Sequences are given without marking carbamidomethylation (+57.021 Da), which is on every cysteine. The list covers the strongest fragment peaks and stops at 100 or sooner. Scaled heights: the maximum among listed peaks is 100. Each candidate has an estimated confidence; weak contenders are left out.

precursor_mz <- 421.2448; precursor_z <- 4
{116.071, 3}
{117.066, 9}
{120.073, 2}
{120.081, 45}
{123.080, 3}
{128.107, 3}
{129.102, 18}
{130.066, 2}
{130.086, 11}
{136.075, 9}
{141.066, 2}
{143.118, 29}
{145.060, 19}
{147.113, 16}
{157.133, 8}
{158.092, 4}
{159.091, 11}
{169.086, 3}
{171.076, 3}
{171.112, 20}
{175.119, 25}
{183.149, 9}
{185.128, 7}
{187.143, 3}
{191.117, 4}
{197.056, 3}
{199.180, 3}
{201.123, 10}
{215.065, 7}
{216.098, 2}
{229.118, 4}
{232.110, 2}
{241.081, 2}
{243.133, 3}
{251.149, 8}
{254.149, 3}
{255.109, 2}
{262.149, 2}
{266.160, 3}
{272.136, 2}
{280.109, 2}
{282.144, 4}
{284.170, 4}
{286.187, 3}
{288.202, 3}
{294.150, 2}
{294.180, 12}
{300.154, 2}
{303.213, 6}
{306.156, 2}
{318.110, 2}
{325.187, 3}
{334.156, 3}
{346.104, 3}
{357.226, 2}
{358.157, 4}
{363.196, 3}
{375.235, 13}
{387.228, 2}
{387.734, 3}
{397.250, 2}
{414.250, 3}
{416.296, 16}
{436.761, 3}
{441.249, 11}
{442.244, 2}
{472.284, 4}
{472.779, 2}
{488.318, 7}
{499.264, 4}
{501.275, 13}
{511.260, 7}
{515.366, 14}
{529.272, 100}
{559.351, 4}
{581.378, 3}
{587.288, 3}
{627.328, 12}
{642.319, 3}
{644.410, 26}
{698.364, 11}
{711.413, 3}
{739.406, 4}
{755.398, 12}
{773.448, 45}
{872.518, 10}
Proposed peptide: DRLSGPLAVEEVLKR
Confidence: 0.99
Modified residues: none
Monoisotopic mass: 1680.9523 Da
Precursor mass error: -1.3 ppm
Intensity explained: 42%
Cleavages seen: 10 of 14
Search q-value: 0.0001
Protein match: [F-actin]-monooxygenase MICAL3 (Mical3, Q8CJ19)
Location: 1304-1318
Precursor neutral mass: 1680.950 Da
Residues whose order the peaks leave open: D1-R2, L3-G5, P6-L7
Fragment annotation: b5 529.272, y6 773.448, y5 644.410, y1 175.119, y3 416.296, y4 515.366, a5 501.275, y7 872.518, b5-H2O 511.260, y2 303.213, y8++ 472.284, b7 739.406, internal AVE-H2O 282.144, internal VEE 358.157, y1-NH3 158.092, y7++ 436.761, y2-NH3 286.187, a7 711.413, b2-NH3 255.109, a3 357.226, y6++ 387.228, internal AVE 300.154, b2 272.136
Likely also present: SGAWFFK, 2+, precursor 421.71. Ions: b2 145.060, y1 147.113, b3 216.098, y2 294.180, y3 441.249, y4 627.328, y5 698.364

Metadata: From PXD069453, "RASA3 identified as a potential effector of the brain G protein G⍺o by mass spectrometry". Sample: Mus musculus. Recorded for this sample: material: whole brain lysate immunoprecipitate; treatment: control IgG IP; extract: gel plug in-gel tryptic digest. enzyme=trypsin. Acquired on Q Exactive Plus.